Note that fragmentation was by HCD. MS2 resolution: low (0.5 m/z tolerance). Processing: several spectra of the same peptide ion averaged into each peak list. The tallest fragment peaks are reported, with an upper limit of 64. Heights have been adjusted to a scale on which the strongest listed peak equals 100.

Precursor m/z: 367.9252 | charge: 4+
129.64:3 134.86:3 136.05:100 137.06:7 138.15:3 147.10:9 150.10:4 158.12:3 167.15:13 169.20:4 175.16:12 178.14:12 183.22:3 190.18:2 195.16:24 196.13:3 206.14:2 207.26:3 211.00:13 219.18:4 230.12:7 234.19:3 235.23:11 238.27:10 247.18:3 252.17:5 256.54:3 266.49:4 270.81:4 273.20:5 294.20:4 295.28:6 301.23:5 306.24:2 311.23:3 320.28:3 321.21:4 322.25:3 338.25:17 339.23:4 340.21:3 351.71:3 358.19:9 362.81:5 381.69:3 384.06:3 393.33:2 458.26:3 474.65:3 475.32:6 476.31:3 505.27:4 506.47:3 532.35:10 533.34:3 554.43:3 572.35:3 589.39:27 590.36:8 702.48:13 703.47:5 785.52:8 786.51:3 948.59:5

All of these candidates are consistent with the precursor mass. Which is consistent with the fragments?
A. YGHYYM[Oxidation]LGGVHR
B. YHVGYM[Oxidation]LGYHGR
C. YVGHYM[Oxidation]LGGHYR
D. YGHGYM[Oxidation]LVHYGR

Answer: C

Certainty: 0.99
Identified fragments:
- 175.16: y1
- 338.25: y2
- 475.32: y3
- 238.27: y3++
- 532.35: y4
- 589.39: y5
- 702.48: y6
- 158.12: y1-NH3
- 321.21: y2-NH3
- 458.26: y3-NH3
- 572.35: y5-NH3
- 235.23: a2
- 136.05: imm. Y
- 533.34: y4 isotope
- 590.36: y5 isotope
- 703.47: y6 isotope